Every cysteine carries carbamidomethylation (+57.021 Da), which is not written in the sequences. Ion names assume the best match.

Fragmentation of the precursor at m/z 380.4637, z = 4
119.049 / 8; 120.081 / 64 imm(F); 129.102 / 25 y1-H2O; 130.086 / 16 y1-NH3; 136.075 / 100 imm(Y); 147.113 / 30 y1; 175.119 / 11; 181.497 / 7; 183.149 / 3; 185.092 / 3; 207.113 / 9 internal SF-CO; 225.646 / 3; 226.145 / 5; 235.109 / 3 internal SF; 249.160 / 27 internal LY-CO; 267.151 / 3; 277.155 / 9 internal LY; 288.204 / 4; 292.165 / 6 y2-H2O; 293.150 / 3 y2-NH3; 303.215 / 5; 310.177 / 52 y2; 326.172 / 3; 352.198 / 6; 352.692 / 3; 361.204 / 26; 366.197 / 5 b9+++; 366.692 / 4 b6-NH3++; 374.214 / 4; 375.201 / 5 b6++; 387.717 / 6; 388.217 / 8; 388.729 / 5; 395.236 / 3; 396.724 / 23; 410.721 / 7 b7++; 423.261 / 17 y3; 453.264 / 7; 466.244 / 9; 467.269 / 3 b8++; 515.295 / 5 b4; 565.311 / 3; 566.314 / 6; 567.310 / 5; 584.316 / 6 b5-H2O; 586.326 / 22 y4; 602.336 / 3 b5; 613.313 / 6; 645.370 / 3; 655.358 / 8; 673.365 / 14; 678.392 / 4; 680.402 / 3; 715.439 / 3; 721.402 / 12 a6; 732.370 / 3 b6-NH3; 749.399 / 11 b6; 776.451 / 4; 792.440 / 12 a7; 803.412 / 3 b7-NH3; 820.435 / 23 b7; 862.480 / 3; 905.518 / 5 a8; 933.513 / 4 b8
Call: KRTESFALYIYK, probability 0.99
Formula: C72H111N17O19
Calculated mass: 1517.8242 Da
Mass error: +1.0 ppm
Intensity explained: 69%
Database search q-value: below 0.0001
Taxon: Toxoplasma gondii
Residues the ladder does not order: K1-E4

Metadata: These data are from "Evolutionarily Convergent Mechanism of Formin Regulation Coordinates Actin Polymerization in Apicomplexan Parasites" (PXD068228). Sample: Toxoplasma gondii ME49. Conditions of this sample: strain: ME49; extract: in-gel tryptic digest. Proteins were digested with trypsin. These spectra were measured on Orbitrap Eclipse.